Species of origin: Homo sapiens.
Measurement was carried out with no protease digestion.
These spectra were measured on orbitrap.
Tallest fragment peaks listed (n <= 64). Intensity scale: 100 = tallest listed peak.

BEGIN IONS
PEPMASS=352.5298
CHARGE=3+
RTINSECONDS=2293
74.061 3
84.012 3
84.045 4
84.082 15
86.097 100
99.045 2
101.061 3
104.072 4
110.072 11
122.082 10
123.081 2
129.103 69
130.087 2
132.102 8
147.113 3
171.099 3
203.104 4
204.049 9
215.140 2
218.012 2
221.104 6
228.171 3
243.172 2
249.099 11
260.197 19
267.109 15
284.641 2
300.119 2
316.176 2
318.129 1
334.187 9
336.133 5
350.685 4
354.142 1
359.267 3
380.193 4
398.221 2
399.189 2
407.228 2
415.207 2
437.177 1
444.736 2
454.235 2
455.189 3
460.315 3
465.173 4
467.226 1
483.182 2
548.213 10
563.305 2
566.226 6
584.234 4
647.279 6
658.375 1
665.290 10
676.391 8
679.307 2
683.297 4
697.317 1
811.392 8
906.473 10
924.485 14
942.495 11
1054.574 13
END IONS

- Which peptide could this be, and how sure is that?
  LEHSETVKI
Estimated confidence: 99%

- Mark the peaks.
  132.102 y1, 260.197 y2, 359.267 y3, 460.315 y4, 676.391 y6, 407.228 y7++, 942.495 y8, 380.193 b3, 467.226 b4, 697.317 b6, 924.485 b8, 243.172 y2-NH3, 658.375 y6-H2O, 398.221 y7-H2O++, 679.307 b6-H2O, 906.473 b8-H2O, 454.235 b8-NH3++, 215.140 a2, 228.171 int VK, 249.099 int EH-H2O, 267.109 int EH, 300.119 int SET-H2O, 318.129 int SET, 336.133 int EHS-H2O, 354.142 int EHS, 455.189 int HSET, 483.182 int EHSE, 74.061 imm T, 84.045 imm E-H2O, 84.082 imm K-NH3, 86.097 imm L/I, 110.072 imm H

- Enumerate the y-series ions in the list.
  y1, y2, y3, y4, y6, y7 and y8.

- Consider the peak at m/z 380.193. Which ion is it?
  m/z 380.193 is due to b3, that is, the first 3 residues (LEH), charge 1+.

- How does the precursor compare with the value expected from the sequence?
  The error is +1.6 ppm relative to the theoretical m/z of 352.5292.

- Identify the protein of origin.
  Thioredoxin domain-containing protein 5 (TXNDC5, Q8NBS9), residues 234 to 242.